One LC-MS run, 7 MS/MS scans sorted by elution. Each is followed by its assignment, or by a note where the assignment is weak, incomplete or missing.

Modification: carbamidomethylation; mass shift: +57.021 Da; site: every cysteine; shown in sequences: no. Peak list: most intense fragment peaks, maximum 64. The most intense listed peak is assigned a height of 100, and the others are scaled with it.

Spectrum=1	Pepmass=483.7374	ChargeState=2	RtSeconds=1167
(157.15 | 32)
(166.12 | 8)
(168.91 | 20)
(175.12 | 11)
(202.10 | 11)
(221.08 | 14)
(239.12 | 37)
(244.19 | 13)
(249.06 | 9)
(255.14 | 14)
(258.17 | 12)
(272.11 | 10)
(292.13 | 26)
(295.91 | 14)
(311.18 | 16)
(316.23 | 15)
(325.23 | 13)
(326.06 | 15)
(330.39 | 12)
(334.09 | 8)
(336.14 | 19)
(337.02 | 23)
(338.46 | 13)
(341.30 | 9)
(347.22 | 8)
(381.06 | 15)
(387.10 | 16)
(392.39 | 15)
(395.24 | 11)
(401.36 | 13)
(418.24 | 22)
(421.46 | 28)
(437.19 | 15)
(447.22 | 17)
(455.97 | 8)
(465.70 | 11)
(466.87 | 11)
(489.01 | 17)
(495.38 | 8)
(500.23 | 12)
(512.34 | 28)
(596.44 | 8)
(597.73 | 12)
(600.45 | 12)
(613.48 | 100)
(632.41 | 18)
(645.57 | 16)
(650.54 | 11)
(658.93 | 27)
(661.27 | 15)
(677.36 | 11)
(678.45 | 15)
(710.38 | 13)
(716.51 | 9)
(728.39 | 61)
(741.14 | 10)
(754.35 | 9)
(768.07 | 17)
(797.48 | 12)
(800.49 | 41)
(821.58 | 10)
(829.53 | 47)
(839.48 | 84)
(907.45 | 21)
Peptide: HTDTPE(+14.02)PR
Posterior probability: 0.85
Precursor mass error: +3.7 ppm
Intensity explained: 33%
Neutral mass: 965.460 Da
Fragment ions:
m/z 175.12: y1 +R
m/z 272.11: y2 +P
m/z 512.34: y4 +PE(+14.02)
m/z 613.48: y5 +T
m/z 728.39: y6 +D
m/z 829.53: y7 +T
m/z 239.12: b2 +HT
m/z 157.15: y1-H2O
m/z 710.38: y6-H2O
m/z 221.08: b2-H2O
m/z 336.14: b3-H2O
m/z 437.19: b4-H2O
m/z 677.36: b6-H2O

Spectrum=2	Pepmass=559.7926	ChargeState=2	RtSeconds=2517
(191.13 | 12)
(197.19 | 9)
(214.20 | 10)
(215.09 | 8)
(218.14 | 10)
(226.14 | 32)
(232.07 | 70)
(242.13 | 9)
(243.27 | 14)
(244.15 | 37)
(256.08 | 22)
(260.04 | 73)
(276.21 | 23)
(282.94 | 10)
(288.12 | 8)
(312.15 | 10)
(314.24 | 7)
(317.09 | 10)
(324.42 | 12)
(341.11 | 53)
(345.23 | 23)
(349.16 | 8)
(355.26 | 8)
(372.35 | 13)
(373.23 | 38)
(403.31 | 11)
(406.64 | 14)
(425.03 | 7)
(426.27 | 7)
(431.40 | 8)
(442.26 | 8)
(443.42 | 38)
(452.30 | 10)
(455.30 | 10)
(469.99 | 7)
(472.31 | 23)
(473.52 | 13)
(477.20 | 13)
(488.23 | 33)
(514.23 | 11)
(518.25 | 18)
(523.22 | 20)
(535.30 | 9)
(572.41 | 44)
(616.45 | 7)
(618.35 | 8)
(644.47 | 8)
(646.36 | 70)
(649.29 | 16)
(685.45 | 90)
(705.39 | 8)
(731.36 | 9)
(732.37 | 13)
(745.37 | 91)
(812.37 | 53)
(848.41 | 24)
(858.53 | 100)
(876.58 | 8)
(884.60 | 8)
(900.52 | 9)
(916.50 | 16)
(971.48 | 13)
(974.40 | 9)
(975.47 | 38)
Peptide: CVIVQDANAK via the M+1 peak
Posterior probability: 0.99
Intensity explained: 40%
Neutral mass: 1117.571 Da (M+1 peak)
Fragment ions:
m/z 218.14: y2 +AK
m/z 403.31: y4 +AN
m/z 518.25: y5 +D
m/z 646.36: y6 +Q
m/z 745.37: y7 +V
m/z 858.53: y8 +I
m/z 373.23: b3 +CVI
m/z 472.31: b4 +V
m/z 900.52: b8
m/z 971.48: b9 +A
m/z 314.24: y3-H2O
m/z 242.13: b2-H2O
m/z 355.26: b3-H2O
m/z 232.07: a2
m/z 345.23: a3
m/z 260.04: b2 or y5^2

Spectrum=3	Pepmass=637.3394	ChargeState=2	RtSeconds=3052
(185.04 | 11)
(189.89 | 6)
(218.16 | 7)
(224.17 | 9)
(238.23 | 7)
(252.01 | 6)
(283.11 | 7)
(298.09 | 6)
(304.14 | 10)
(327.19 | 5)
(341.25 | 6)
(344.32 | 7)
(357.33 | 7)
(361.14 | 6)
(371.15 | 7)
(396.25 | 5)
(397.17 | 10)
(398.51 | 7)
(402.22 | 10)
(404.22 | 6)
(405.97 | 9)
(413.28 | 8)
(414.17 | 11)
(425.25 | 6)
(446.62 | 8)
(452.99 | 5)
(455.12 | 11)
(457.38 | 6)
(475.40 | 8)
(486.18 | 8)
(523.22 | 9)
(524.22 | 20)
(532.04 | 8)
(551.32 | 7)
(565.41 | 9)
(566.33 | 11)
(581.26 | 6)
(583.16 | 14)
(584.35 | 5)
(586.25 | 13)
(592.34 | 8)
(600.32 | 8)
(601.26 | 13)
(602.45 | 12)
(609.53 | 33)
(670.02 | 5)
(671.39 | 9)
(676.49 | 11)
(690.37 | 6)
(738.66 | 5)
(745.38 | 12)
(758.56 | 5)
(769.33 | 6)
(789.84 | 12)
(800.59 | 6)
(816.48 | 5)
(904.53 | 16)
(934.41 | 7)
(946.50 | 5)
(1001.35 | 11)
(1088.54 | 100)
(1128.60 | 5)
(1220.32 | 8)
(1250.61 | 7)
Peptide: GKPSDLE(+14.02)ESVAK
Posterior probability: 0.50
Other possibilities: GKPSDLEE(+14.02)SVAK (0.40)
The peaks do not settle the modification site.
Neutral mass: 1272.664 Da
Fragment ions (first sequence):
m/z 218.16: y2 +AK
m/z 404.22: y4 +SV
m/z 676.49: y6 +E(+14.02)E
m/z 904.53: y8 +DL
m/z 452.99: y8^2
m/z 1088.54: y10 +PS
m/z 283.11: b3 +GKP
m/z 581.26: b6-NH3
m/z 457.38: a5

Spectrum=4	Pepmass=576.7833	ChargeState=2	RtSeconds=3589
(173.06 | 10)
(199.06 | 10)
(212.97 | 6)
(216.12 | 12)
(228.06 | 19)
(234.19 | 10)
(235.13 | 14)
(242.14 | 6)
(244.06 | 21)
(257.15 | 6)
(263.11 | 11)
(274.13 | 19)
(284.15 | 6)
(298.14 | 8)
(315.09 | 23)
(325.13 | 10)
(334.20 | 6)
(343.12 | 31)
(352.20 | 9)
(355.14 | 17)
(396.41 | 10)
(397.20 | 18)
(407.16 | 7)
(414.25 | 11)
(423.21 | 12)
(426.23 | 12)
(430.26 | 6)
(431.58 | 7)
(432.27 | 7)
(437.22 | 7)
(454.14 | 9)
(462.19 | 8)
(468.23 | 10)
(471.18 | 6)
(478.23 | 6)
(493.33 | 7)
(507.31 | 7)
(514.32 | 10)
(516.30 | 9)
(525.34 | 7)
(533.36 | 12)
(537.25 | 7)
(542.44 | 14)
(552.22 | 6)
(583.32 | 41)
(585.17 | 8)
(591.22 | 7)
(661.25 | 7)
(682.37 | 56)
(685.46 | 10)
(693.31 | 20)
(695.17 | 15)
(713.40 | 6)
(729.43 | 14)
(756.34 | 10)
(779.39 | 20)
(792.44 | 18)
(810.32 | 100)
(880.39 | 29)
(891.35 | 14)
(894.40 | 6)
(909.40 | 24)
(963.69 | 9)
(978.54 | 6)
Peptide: N(+0.98)GAVQVDAYSK
Posterior probability: 0.98
Precursor mass error: +5.4 ppm
Intensity explained: 46%
Neutral mass: 1151.552 Da
Fragment ions:
m/z 234.19: y2 +SK
m/z 397.20: y3 +Y
m/z 468.23: y4 +A
m/z 583.32: y5 +D
m/z 682.37: y6 +V
m/z 810.32: y7 +Q
m/z 909.40: y8 +V
m/z 173.06: b2 +N(+0.98)G
m/z 244.06: b3 +A
m/z 343.12: b4 +V
m/z 471.18: b5 +Q
m/z 756.34: b8 +VDA
m/z 325.13: b4-H2O
m/z 454.14: b5-NH3
m/z 552.22: b6-H2O
m/z 315.09: a4
m/z 216.12: a3 or y2-H2O
m/z 891.35: a9 or y8-H2O

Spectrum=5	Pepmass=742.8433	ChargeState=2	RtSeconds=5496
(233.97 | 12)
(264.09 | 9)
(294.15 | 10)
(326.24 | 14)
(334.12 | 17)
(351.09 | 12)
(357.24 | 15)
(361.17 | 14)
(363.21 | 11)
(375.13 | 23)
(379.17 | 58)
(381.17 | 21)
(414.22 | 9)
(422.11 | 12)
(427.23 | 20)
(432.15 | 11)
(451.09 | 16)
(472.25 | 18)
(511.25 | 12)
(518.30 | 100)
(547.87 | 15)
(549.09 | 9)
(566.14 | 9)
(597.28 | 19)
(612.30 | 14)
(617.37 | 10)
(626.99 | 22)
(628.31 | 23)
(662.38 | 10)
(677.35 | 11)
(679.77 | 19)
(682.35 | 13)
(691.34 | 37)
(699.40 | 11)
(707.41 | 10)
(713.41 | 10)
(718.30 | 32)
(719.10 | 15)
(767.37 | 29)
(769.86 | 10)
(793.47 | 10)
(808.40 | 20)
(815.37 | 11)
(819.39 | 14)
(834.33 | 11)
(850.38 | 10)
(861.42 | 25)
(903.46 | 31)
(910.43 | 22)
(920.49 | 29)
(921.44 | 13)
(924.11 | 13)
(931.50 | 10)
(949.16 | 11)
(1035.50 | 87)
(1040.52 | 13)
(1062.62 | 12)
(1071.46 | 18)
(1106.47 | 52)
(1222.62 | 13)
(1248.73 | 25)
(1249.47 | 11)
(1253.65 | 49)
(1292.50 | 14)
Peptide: CAFADTTTVE(+14.02)EAR
Posterior probability: 0.80
Other possibilities: CAFADTTTVEE(+14.02)AR (0.10)
The peaks do not settle the modification site.
Neutral mass: 1483.672 Da
Fragment ions (first sequence):
m/z 375.13: y3 +EAR
m/z 518.30: y4 +E(+14.02)
m/z 617.37: y5 +V
m/z 718.30: y6 +T
m/z 819.39: y7 +T
m/z 920.49: y8 +T
m/z 1035.50: y9 +D
m/z 1106.47: y10 +A
m/z 1253.65: y11 +F
m/z 379.17: b3 +CAF
m/z 767.37: b7
m/z 357.24: y3-H2O
m/z 903.46: y8-NH3
m/z 361.17: b3-H2O
m/z 432.15: b4-H2O
m/z 850.38: b8-H2O
m/z 1292.50: b12-H2O
m/z 351.09: a3
m/z 422.11: a4
m/z 719.10: y6 13C
m/z 921.44: y8 13C

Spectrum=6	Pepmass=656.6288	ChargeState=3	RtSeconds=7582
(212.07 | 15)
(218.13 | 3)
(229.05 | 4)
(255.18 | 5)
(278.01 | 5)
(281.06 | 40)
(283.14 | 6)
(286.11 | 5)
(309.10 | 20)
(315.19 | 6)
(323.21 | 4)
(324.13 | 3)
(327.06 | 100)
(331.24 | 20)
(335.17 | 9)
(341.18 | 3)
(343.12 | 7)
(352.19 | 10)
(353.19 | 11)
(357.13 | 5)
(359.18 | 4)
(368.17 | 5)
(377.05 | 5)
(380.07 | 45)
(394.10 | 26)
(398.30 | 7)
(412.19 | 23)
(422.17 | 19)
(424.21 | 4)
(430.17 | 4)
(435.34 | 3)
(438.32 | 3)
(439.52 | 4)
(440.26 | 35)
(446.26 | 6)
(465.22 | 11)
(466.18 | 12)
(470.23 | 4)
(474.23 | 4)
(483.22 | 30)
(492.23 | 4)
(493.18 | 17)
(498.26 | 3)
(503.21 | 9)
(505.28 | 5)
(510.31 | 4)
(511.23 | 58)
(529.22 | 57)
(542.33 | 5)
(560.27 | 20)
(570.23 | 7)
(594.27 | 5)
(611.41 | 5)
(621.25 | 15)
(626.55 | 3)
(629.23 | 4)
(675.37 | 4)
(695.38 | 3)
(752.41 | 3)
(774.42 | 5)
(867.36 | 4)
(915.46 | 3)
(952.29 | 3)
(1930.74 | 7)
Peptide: EVGGSVSAQTASCDAPADSR via the M+3 peak
Posterior probability: 0.25
Other possibilities: EVGGSVSAQ(+0.98)TASCDAPADSR via the M+2 peak (0.10)
A deamidated peptide is hard to tell from a heavier isotope of the unmodified one.
Neutral mass: 1966.865 Da (M+3 peak)
Fragment ions (first sequence):
m/z 377.05: y3 +DSR
m/z 446.26: y8^2
m/z 229.05: b2 +EV
m/z 286.11: b3 +G
m/z 343.12: b4 +G
m/z 529.22: b6 +SV
m/z 359.18: y3-H2O
m/z 212.07: b2-NH3
m/z 412.19: b5-H2O
m/z 511.23: b6-H2O
m/z 315.19: a4
m/z 309.10: y6^2 or b7^2

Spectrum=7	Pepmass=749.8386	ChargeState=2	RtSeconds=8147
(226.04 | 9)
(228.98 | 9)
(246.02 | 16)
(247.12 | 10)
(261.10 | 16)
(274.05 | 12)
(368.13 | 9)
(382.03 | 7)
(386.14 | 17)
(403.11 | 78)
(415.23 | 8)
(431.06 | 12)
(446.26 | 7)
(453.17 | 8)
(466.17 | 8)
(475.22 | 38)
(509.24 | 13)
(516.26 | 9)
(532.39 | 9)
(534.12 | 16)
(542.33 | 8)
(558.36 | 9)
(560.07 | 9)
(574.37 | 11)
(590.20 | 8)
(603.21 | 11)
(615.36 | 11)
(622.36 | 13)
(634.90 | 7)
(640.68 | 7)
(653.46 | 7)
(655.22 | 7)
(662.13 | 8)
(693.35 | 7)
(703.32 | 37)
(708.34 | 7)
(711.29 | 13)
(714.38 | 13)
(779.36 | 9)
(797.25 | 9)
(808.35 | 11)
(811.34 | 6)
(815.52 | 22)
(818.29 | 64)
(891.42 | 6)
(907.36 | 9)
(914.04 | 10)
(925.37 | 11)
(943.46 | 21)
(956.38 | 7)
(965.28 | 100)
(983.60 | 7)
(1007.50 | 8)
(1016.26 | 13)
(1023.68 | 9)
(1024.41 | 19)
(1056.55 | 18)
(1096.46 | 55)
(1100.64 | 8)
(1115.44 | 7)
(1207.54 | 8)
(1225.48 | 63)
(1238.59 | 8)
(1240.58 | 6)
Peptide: CLEMFDEVAE(+14.02)NK
Posterior probability: 0.85
Precursor mass error: +9.8 ppm
Intensity explained: 58%
Neutral mass: 1497.663 Da
Fragment ions:
m/z 261.10: y2 +NK
m/z 475.22: y4 +AE(+14.02)
m/z 574.37: y5 +V
m/z 703.32: y6 +E
m/z 818.29: y7 +D
m/z 965.28: y8 +F
m/z 1096.46: y9 +M
m/z 1225.48: y10 +E
m/z 274.05: b2 +CL
m/z 403.11: b3 +E
m/z 534.12: b4 +M
m/z 925.37: b7 +FDE
m/z 1024.41: b8 +V
m/z 1238.59: b10 +AE(+14.02)
m/z 386.14: y3-H2O
m/z 1207.54: y10-H2O
m/z 516.26: b4-H2O
m/z 907.36: b7-H2O
m/z 246.02: a2

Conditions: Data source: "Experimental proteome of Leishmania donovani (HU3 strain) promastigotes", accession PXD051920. The biological source of the sample is Leishmania donovani. Deep proteome profiling of Leishmania donovani HU3 promastigotes used for proteogenomic re-annotation of the genome, including new protein-coding genes, N-terminal extensions and post-translational modifications. A single cultured sample was digested by different procedures (S-Trap or in-gel, trypsin or chymotrypsin) and analysed by LC-MS/MS; there are no experimental groups. Sample conditions: strain: HU3; material: promastigote cells; time: mid-logarithmic growth phase; medium: RPMI with 10% fetal bovine serum and hemin. Proteins were digested with trypsin. The data come from LTQ Orbitrap Velos. Fragment m/z values are accurate only to about 0.5.